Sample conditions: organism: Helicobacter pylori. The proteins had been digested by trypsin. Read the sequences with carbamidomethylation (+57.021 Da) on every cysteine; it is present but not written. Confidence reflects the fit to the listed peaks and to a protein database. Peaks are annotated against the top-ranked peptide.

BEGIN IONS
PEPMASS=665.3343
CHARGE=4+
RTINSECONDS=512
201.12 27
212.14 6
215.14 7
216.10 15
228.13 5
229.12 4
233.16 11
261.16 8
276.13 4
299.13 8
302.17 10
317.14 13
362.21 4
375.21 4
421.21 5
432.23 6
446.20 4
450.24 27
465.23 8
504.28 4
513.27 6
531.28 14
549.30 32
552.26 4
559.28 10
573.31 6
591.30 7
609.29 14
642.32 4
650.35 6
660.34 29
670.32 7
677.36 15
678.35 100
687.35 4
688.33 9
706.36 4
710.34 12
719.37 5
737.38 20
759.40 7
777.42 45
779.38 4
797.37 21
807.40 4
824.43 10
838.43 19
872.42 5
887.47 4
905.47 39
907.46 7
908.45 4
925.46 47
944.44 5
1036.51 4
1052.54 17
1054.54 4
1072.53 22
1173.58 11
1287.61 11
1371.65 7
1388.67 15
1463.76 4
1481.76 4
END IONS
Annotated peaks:
| m/z | ion |
|---|---|
| 678.35 | b6 |
| 777.42 | b7 |
| 905.47 | b8 |
| 660.34 | b6-H2O |
| 201.12 | a2 |
| 450.24 | KSSF internal |
| 1052.54 | b9 |
| 216.10 | TN internal |
| 531.28 | b5 |
| 317.14 | TNT internal |
| 233.16 | FL-CO internal |
| 299.13 | TNT-H2O internal |
| 261.16 | FL internal |
| 215.14 | LT internal |
| 759.40 | b7-H2O |
| 513.27 | b5-H2O |
| 650.35 | a6 |
| 421.21 | SSFV internal |
| 228.13 | VQ internal |
| 229.12 | b2 |
| 276.13 | QF internal |
| 1463.76 | b13-H2O |
| 362.21 | FLT internal |
| 887.47 | b8-H2O |
| 1481.76 | b13 |
Candidate: DIKSSFVQFLTNTFSTGSYQLM(ox)K, probability 0.90
Formula: C120H184N28O38S
Intensity explained: 51%
Bond coverage: 7 of 22
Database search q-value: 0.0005
Protein match: CagA (cagA, Q763Z7)
Protein's organism: Helicobacter pylori